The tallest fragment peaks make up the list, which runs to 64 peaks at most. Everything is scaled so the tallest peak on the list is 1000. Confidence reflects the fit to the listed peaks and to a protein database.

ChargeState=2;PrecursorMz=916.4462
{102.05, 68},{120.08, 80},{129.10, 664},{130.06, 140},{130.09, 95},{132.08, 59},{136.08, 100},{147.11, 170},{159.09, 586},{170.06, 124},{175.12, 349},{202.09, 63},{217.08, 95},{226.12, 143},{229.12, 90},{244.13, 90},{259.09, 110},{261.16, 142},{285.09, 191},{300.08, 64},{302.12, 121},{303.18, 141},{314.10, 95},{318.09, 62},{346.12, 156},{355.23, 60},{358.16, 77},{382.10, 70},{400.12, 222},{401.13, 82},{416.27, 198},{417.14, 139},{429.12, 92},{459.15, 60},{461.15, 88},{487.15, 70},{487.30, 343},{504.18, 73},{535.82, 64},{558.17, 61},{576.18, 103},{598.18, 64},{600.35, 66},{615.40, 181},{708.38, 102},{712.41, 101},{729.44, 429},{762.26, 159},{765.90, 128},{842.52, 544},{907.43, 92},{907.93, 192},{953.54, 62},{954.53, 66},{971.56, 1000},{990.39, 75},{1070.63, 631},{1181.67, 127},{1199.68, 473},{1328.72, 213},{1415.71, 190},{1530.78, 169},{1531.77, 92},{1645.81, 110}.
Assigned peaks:
* 175.12 = y1 +R
* 303.18 = y2 +Q
* 416.27 = y3 +L
* 487.30 = y4 +A
* 615.40 = y5 +K
* 729.44 = y6 +N
* 842.52 = y7 +I
* 971.56 = y8 +E
* 1070.63 = y9 +V
* 535.82 = y9^2
* 1199.68 = y10 +E
* 600.35 = y10^2
* 1328.72 = y11 +E
* 708.38 = y12^2 +S
* 1530.78 = y13 +D
* 765.90 = y13^2
* 1645.81 = y14 +D
* 302.12 = b2 +WD
* 417.14 = b3 +D
* 504.18 = b4 +S
* 762.26 = b6 +EE
* 712.41 = y6-NH3
* 954.53 = y8-NH3
* 1181.67 = y10-H2O
* 907.43 = parent-H2O^2
* 907.93 = parent-NH3^2
* 217.08 = SE internal
* 229.12 = EV internal
* 259.09 = EE internal
* 300.08 = DDS-H2O internal
* 318.09 = DDS internal
* 346.12 = SEE internal
* 358.16 = EEV internal
* 461.15 = DSEE internal
* 102.05 = imm E
* 159.09 = imm W
Candidate: WDDSEEVEINKALQR, almost certain
Modifications: none
Chemical formula: C78H122N22O29
Calculated mass: 1830.8748 Da
Share of listed intensity explained: 69%
Backbone bonds with an ion: 14 of 14
Measured neutral mass: 1830.878 Da
Stretches of unproven order: none

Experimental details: Sample details: run type: standard. MS/MS fragmentation: HCD. Origin: chemical peptide synthesis.